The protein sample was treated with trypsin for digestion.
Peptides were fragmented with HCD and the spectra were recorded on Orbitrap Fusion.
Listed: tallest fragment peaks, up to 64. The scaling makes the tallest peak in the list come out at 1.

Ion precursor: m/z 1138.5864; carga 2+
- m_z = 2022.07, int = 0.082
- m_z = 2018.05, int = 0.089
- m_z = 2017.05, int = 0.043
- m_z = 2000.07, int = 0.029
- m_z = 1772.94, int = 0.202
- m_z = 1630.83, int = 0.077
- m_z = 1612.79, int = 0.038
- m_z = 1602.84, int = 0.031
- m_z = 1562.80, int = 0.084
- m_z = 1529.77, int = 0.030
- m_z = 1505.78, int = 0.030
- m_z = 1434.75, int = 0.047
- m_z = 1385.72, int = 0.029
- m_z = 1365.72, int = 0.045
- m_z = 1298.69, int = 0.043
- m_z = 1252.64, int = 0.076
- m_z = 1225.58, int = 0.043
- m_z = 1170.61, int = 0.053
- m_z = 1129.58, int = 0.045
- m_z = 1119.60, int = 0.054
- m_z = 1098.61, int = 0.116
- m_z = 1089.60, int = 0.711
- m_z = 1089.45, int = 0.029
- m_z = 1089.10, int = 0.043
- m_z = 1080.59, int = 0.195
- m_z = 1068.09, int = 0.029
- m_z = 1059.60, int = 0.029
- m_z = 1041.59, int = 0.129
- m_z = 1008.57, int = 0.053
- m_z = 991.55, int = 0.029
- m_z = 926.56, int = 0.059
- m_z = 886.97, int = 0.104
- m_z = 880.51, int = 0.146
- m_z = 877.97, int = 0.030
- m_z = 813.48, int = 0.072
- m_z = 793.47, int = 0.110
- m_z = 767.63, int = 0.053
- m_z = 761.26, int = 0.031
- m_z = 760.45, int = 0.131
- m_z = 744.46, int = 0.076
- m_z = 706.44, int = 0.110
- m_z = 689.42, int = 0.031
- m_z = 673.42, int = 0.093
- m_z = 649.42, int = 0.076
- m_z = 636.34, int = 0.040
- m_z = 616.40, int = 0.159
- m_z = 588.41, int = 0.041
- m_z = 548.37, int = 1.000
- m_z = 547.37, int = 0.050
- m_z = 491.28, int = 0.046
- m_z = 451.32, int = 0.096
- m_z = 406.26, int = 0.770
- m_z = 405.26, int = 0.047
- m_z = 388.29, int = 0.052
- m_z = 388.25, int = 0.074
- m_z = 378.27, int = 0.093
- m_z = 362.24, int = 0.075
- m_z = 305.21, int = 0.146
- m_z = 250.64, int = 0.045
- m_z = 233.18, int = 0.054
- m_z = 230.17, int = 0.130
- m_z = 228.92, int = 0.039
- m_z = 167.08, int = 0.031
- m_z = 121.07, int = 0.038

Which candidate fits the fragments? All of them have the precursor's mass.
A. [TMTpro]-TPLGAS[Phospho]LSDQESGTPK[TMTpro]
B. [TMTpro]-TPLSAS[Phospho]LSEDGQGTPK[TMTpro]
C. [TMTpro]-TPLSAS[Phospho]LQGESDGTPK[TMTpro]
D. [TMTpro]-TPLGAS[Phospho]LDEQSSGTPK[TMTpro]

Choose D, [TMTpro]-TPLGAS[Phospho]LDEQSSGTPK[TMTpro]. How many b and y ions does each candidate match? 11 for A, 6 for B, 6 for C and 13 for D.

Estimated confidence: very strong, 99%
Ions assigned: 305.21 = cleaved tag, 378.27 = a1, 406.26 = b1, 451.32 = y1, 548.37 = y2, 588.41 = a3, 616.40 = b3, 649.42 = y3, 673.42 = b4, 689.42 = y4-NH3, 706.44 = y4, 744.46 = b5, 793.47 = y5, 813.48 = b6-H3PO4, 880.51 = y6, 886.97 = y15-H3PO4²⁺, 926.56 = b7-H3PO4, 991.55 = y7-NH3, 1008.57 = y7, 1041.59 = b8-H3PO4, 1089.60 = precursor-H3PO4²⁺, 1119.60 = y8-H2O, 1129.58 = precursor-H2O²⁺, 1252.64 = y9, 1298.69 = b10-H3PO4, 1365.72 = y10, 1385.72 = b11-H3PO4, 1434.75 = y11-H3PO4, 1505.78 = y12-H3PO4, 1529.77 = b13-H3PO4, 1562.80 = y13-H3PO4, 1630.83 = b14-H3PO4, 1772.94 = y15-H3PO4